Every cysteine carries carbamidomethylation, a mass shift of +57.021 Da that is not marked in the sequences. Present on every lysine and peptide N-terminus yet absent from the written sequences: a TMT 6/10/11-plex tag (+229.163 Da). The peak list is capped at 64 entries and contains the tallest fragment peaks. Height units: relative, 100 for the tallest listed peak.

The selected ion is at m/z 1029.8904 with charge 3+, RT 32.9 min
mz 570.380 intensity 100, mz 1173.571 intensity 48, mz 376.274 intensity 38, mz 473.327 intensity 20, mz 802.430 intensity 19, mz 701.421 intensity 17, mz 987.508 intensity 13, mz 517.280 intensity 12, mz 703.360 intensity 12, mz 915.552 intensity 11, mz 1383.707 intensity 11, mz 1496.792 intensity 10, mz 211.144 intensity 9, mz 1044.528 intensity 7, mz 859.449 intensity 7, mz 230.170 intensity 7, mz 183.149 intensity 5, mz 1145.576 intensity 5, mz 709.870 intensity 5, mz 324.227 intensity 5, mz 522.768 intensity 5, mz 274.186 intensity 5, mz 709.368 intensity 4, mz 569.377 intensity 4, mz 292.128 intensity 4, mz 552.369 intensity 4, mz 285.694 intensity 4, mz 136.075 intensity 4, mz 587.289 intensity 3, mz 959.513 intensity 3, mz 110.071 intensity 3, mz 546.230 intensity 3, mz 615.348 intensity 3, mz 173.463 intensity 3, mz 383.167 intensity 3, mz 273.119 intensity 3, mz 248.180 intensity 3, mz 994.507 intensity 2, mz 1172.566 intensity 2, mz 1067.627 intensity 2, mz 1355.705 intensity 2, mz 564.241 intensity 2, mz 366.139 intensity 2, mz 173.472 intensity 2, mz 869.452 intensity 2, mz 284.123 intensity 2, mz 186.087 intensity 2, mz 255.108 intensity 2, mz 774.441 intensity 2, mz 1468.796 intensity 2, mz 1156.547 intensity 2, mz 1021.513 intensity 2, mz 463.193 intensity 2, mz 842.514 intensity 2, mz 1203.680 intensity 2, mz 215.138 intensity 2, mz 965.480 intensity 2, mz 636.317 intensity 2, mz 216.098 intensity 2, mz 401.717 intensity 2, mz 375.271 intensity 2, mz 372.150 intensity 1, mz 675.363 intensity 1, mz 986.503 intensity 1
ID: TADWVGQGEPLIYQGNTLLTMPPK [99%]
Formula: C135[13C]8H225N31[15N]2O40S
Theoretical neutral mass: 3086.6516 Da
Mass error: -0.7 ppm
Explained intensity: 85%
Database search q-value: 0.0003
Protein match: Putative cell wall protein (CTHT_0072510, G0SFX7)
Position in protein: 96-119
Annotated peaks: {"y3": 570.38, "b9": 1173.57, "y1": 376.27, "y2": 473.33, "b5": 802.43, "y4": 701.42, "b7": 987.51, "b3": 517.28, "b4": 703.36, "y6": 915.55, "b11": 1383.71, "b12": 1496.79, "int(PL)": 211.14, "b8": 1044.53, "b6": 859.45, "whole tag": 230.17, "int(PL-CO)": 183.15, "a9": 1145.58, "int(PLI)": 324.23, "int(YQ)": 292.13, "y3-H2O": 552.37, "y3²⁺": 285.69, "Y immonium": 136.08, "a7": 959.51, "int(PLIYQ)": 615.35, "int(GNT)": 273.12, "a11": 1355.71, "int(GEP)": 284.12, "int(GQ)": 186.09, "int(GNT-H2O)": 255.11, "a12": 1468.80, "b9-NH3": 1156.55, "int(YQGN)": 463.19, "int(TL)": 215.14, "int(NT)": 216.10, "int(GQGE)": 372.15, "a4": 675.36}

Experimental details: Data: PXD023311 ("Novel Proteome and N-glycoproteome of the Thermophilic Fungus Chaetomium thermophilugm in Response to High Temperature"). Sample: Thermochaetoides thermophila. The sample: strain: CGMCC 3.17990; material: mycelium; medium: CCM medium; time: 3 days growth; temperature: 30, 50 and 55 °C mixed in one TMT set; fraction: 13. The digestion used trypsin. Spectra from Q Exactive Plus, fragmentation method HCD.